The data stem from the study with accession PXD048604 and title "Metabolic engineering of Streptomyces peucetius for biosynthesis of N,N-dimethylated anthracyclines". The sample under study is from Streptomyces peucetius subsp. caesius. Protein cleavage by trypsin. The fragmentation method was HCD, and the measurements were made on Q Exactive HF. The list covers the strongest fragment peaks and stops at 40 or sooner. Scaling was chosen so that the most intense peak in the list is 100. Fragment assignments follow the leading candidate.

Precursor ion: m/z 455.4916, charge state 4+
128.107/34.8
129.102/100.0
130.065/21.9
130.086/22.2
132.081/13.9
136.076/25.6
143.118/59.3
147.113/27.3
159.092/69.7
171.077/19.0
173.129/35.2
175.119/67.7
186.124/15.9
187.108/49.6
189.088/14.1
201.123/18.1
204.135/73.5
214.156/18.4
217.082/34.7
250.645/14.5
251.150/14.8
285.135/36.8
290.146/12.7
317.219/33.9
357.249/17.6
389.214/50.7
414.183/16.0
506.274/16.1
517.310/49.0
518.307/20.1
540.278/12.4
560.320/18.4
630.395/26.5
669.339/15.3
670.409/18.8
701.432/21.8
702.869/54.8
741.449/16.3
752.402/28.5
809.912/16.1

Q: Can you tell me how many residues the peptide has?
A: It contains 16 residues.

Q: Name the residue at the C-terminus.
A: R, that is, arginine.

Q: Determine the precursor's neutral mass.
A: 1817.937 Da. Working: subtract the proton mass 1.00728 from the m/z, then multiply by 4.

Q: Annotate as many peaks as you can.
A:
| m/z | ion |
|---|---|
| 175.119 | y1 +R |
| 290.146 | y2 +D |
| 389.214 | y3 +V |
| 517.310 | y4 +K |
| 630.395 | y5 +L |
| 701.432 | y6 +A |
| 702.869 | y12^2+ |
| 752.402 | y13^2+ +V |
| 809.912 | y14^2+ +D |
| 540.278 | y14^3+ |
| 201.123 | b2 +VT |
| 250.645 | y4-NH3^2+ |
| 173.129 | a2 |

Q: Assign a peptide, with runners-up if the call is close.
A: VTDVTDRAMEALKVDR
How sure: almost certain
Next best: none

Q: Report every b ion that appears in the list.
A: b2.